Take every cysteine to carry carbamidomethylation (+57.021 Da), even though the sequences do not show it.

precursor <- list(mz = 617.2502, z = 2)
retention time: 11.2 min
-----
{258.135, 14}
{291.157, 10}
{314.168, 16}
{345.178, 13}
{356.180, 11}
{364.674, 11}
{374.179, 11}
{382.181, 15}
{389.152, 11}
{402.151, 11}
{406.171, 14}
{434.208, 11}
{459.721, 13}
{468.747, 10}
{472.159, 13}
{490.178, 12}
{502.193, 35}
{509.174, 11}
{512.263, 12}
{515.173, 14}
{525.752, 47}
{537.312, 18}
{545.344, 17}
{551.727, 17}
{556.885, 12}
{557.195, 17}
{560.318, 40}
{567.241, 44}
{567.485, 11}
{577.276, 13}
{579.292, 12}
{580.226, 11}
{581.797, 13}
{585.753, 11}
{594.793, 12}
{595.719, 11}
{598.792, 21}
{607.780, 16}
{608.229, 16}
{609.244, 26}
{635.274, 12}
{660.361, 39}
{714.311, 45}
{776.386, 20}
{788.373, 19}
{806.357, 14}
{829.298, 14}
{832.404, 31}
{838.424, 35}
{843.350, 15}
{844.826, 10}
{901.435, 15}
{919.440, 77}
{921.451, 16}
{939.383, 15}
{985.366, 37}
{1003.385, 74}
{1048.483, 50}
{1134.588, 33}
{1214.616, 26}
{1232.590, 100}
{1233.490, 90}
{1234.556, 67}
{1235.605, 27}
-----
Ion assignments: 567.241 y5, 714.311 y6, 843.350 y7, 1003.385 y8, 502.193 y8^2, 551.727 y9^2, 345.178 y3-18, 939.383 y8-64, 985.366 y8-18, 1233.490 precursor
Potential peptides: {"MVCEFGM[+15.9949]SEK": "confident"}
Modified residues: oxidation on M7
Precursor error: -1.4 ppm
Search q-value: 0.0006
Protein match: ATP-dependent zinc metalloprotease FtsH (ftsH, B2UMY1)
Location: 642-651
Taxon: Akkermansia muciniphila
Further peaks fit a co-eluting peptide: ALESGDTSSLPR [z=2] - 314.168 b3, 660.361 y6, 919.440 y9, 1048.483 y10

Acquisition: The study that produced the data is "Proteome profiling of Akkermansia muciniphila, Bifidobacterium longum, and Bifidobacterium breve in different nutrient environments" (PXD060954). The origin of the sample is Akkermansia muciniphila ATCC BAA-835. Conditions of this sample: strain: ATCC BAA-835; treatment: monoculture; medium: BHI base medium; material: cell pellet; time: 24 h. Proteins were digested with trypsin. Which instrument? timsTOF Pro.